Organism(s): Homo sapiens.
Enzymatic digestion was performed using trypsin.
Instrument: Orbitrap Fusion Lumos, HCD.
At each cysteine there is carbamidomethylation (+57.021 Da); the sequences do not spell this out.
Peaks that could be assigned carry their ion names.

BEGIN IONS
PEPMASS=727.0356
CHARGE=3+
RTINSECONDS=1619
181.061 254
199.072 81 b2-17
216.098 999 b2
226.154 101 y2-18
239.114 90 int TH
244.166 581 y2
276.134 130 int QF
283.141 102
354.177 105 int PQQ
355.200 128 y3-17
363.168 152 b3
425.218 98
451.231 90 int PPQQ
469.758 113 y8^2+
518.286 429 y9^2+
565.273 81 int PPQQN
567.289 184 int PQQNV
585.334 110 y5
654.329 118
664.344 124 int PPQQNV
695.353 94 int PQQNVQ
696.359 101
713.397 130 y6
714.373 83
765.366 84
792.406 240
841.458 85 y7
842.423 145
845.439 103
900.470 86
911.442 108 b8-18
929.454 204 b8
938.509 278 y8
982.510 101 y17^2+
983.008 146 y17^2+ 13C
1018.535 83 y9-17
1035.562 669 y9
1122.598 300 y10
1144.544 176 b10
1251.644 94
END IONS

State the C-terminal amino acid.
K, lysine.

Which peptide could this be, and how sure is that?
SQFQSLTHQSPPQQNVQPK (0.99)

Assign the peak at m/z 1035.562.
The peak at m/z 1035.562 comes from y9, that is, the last 9 residues (PPQQNVQPK), charge 1+.

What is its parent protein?
Bromodomain-containing protein 4 (BRD4, O60885), residues 1074 to 1092.